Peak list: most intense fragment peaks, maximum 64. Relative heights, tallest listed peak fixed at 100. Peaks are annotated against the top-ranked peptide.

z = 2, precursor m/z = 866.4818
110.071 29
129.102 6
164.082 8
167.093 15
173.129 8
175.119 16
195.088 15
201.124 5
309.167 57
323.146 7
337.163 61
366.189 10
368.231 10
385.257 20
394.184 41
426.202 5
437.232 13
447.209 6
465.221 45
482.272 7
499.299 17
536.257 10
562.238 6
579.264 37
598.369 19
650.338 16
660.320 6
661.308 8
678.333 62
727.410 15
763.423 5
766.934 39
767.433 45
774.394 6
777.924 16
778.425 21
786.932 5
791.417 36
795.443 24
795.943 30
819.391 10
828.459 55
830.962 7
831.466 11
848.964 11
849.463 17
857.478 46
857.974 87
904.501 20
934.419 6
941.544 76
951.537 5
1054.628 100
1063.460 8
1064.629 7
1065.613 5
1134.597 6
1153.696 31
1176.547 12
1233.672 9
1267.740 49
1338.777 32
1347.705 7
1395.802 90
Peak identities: 1054.628 = y9, 1395.802 = y13, 857.974 = p-NH3(2+), 941.544 = y8, 678.333 = b8, 337.163 = b4, 309.167 = a4, 828.459 = y7, 1267.740 = y11, 857.478 = p-H2O(2+), 767.433 = y14(2+) 13C, 465.221 = b6, 394.184 = b5, 766.934 = y14(2+), 579.264 = b7, 791.417 = b9, 1338.777 = y12, 1153.696 = y10, 795.943 = y15(2+) 13C, 110.071 = H immonium, 795.443 = y15(2+), 904.501 = b10, 385.257 = y3, 598.369 = y5, 499.299 = y4, 175.119 = y1, 650.338 = a8, 195.088 = int GH, 167.093 = int GH-CO, 727.410 = y6, 831.466 = y16(2+) 13C, 366.189 = a5, 368.231 = y3-NH3, 1233.672 = b13, 661.308 = b8-NH3, 323.146 = int AGHG, 1347.705 = b14, 482.272 = y4-NH3, 830.962 = y16(2+), 1134.597 = b12, 447.209 = b6-H2O, 660.320 = b8-H2O, 774.394 = b9-NH3, 562.238 = b7-NH3, 763.423 = a9, 786.932 = y15-NH3(2+)
Call: AAGHGANVIITEVNPIR, probability 99%
Intensity explained: 89% | Neutral mass: 1730.949 Da

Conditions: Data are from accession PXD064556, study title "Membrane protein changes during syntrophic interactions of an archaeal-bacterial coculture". Species listed for the study: Nitratidesulfovibrio vulgaris str. Hildenborough and Methanococcus maripaludis S2. enzyme=trypsin. Peptides were fragmented with HCD and the spectra were recorded on Orbitrap Exploris 480.